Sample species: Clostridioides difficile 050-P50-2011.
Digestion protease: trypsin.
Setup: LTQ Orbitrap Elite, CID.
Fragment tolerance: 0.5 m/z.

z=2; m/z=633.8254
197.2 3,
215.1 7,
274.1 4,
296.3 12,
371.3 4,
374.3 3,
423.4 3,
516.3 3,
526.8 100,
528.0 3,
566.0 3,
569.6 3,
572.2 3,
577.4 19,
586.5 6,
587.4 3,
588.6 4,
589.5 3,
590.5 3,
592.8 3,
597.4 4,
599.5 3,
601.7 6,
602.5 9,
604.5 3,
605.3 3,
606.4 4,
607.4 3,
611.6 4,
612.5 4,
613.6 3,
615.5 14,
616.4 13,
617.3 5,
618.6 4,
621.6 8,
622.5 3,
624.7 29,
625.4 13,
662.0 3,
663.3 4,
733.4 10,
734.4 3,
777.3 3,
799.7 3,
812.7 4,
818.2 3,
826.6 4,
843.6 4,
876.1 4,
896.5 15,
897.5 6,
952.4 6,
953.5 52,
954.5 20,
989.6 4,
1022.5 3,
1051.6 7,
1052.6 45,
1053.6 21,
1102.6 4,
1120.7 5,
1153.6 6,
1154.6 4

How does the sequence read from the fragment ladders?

Neutral precursor mass: 1265.636 Da, from m/z 633.8254 at charge 2+.

y ladder (C-terminus first), start = water + proton (19.018):
y? 423.4: +404.4 = unidentified residues
y? 586.5: +163.1 = Y
y? 733.4: +146.9 = a gap consistent with F, or M(+15.99)
y? 896.5: +163.1 = Y
y? 953.5: +57.0 = G
y? 1052.6: +99.1 = V
y? 1153.6: +101.0 = T
MH+ - last y ion: 113.0 = L/I

The b series is read from the N-terminus and starts from a proton (1.007):
b2 215.1: +214.1 = possibly D + V, or L/I + T (order not shown)
b? 371.3: +156.2 = possibly R, or G + V (order not shown)
b? 1120.7: +749.4 = unidentified residues
Beyond the last b ion, up to the whole peptide (MH+, less water): 127.9 = K/Q

From b 1120.7, y 423.4 and the neutral mass: 276.4 = possibly E + F, or E + M(+15.99), or L/I + Y (order not shown)

These singly charged ions give only part of the sequence: LTVGY[146.9 Da]Y[276.4 Da](K/Q). Each L may be isoleucine.

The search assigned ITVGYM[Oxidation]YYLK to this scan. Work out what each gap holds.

M[Oxidation] weighs 147.035, for the gap of 146.9.
YL weighs 276.147, for the gap of 276.4.
Calculated mass 1265.637 Da; observed 1265.636 Da.

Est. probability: 0.99
Peak assignments: 197.2 b2-H2O, 215.1 b2, 296.3 b3-H2O, 371.3 b4, 423.4 y3, 516.3 b5-H2O, 526.8 y8++, 577.4 y9++, 586.5 y4, 587.4 y4 13C, 624.7 precursor-H2O++, 663.3 b6-H2O, 733.4 y5, 734.4 y5 13C, 896.5 y6, 897.5 y6 13C, 953.5 y7, 954.5 y7 13C, 989.6 b8-H2O, 1052.6 y8, 1053.6 y8 13C, 1102.6 b9-H2O, 1120.7 b9, 1153.6 y9, 1154.6 y9 13C